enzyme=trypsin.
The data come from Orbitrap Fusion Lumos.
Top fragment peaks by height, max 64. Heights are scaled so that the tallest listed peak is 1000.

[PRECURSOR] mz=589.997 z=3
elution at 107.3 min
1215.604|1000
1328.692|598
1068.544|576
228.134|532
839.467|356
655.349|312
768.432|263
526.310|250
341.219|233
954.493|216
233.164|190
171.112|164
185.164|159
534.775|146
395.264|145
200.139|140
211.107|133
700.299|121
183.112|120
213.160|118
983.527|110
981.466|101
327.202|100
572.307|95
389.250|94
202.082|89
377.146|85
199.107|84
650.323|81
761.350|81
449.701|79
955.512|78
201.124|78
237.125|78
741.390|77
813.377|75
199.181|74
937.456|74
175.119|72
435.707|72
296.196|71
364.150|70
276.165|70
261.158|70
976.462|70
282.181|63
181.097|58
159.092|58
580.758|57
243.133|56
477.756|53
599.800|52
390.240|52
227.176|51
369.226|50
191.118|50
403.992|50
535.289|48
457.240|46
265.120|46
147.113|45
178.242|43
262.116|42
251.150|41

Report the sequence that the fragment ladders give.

Given a precursor m/z of 589.997 and a charge of 3+, the neutral mass equals 1766.969 Da.

The y series goes from the C-terminus, and its starting value is water plus a proton (19.018):
y1 175.119: +156.101 = R
y2 276.165: +101.046 = T
y3 389.250: +113.085 = L/I
y4 526.310: +137.060 = H
y5 655.349: +129.039 = E
y6 768.432: +113.083 = L/I
y7 839.467: +71.035 = A
y8 954.493: +115.026 = D
y9 1068.544: +114.051 = N
y10 1215.604: +147.060 = F
y11 1328.692: +113.088 = L/I
Remaining mass between the last y ion and MH+: 439.28 = an unassigned stretch

b ions, from the N-terminus, starting at a proton (1.007):
b2 228.134: +227.127 = tentatively A + R, or L/I + N, or Q + V, order unknown
b3 341.219: +113.085 = L/I

Between the cleavages of b 341.219 and y 1328.692, by the precursor mass: 99.07 = V

Reading, N- to C-terminus: [227.127 Da]LVLFNDALEHLTR (unresolved stretches are given as masses). L = Leu or Ile.

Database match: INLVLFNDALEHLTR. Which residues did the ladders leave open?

- IN: calculated 227.127, observed 227.127
Calculated mass 1766.968 Da; observed 1766.969 Da.

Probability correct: 0.99
Ions assigned:
mz,ion
175.119,y1
185.164,int. LV-28
200.139,a2
211.107,b2-17
213.160,int. LV
228.134,b2
233.164,int. LF-28
243.133,int. LE
251.150,int. HL
261.158,int. LF
262.116,int. FN
276.165,y2
327.202,int. NLV
341.219,b3
377.146,int. FND
389.250,y3
477.756,y8^2
526.310,y4
534.775,y9^2
599.800,y10-17^2
655.349,y5
768.432,y6
839.467,y7
937.456,y8-17
954.493,y8
983.527,b9-17
1068.544,y9
1215.604,y10
1328.692,y11